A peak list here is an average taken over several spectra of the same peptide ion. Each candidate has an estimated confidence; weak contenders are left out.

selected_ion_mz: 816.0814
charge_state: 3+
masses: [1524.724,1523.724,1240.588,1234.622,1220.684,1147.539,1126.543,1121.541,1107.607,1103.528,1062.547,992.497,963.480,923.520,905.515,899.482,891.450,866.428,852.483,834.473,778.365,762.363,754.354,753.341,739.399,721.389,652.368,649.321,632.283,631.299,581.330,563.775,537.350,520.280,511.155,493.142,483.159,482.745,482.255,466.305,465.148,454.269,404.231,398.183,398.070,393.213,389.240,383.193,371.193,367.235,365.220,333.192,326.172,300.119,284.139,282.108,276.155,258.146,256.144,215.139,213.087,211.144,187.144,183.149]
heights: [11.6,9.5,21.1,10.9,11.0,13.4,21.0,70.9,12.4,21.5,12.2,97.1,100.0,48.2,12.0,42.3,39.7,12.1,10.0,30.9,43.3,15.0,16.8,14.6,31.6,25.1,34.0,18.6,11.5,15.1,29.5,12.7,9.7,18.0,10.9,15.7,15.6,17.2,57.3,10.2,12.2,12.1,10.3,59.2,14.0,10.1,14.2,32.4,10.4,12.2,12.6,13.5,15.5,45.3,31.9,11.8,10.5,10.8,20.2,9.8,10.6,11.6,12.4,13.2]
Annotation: 333.192: y2 +WK, 404.231: y3 +A, 753.341: y6 +MM(+15.99)A, 866.428: y7 +L, 963.480: y8 +P, 1126.543: y9 +Y, 563.775: y9 2+, 1240.588: y10 +N, 1523.724: y12 +PW, 762.363: y12 2+, 213.087: b2 +DP, 326.172: b3 +L, 383.193: b4 +G, 581.330: b6 +VV, 652.368: b7 +A, 739.399: b8 +S, 852.483: b9 +I, 923.520: b10 +A, 899.482: y8-CH4SO, 1062.547: y9-CH4SO, 721.389: b8-H2O, 834.473: b9-H2O, 905.515: b10-H2O, 258.146: VAS internal, 367.235: PLGV internal, 398.183: PWN internal, 466.305: PLGVV internal, 631.299: PLMM(+15.99)AA internal, 1524.724: y12 M+1
Assignment: DPLGVVASIAPWNYPLMM(+15.99)AAWK
Probability: 0.60
Alternatives: DPLGVVASIAPWNYPLM(+15.99)MAAWK [0.35]
Too few site-determining ions to place the modification firmly.

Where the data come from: The biological material was derived from Escherichia coli. Which fragmentation method? HCD.